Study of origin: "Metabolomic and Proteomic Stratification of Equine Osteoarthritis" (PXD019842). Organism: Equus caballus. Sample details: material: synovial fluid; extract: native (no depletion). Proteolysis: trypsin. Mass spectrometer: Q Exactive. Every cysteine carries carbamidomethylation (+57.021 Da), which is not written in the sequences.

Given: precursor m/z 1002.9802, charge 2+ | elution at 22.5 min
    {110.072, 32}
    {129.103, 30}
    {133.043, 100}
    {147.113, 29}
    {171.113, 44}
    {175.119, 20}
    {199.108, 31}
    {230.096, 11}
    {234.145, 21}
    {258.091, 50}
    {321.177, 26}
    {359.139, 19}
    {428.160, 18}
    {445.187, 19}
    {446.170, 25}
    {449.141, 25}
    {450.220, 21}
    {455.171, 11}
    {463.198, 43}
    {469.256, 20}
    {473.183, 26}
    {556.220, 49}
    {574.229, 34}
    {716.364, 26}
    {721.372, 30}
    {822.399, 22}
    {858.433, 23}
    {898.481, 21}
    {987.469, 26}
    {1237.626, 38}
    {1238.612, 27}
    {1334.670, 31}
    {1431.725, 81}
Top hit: TPCSQPPHIEHGTIESSK
Reliability: high, 99%
Mods: only the fixed ones
Molecular formula: C84H133N25O30S
Precursor error: +4.4 ppm
Matched intensity: 80%
Backbone bonds with an ion: 13 of 17
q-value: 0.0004
Species: Equus caballus
Neutral mass: 2003.946 Da
Residues whose order the peaks leave open: T1-P2, H8-I9, G12-I14
Marked peaks: 110.07: imm H, 129.10: y1-H2O, 133.04: imm C(cam), 147.11: y1, 171.11: a2, 199.11: b2, 230.10: internal PC-CO, 234.15: y2, 258.09: internal PC, 321.18: y3, 359.14: b3, 428.16: b4-H2O, 446.17: b4, 450.22: y4, 473.18: internal PCSQ, 556.22: b5-H2O, 574.23: b5, 716.36: y13^2+, 721.37: y7, 858.43: y8, 987.47: y9, 1237.63: y11, 1334.67: y12, 1431.73: y13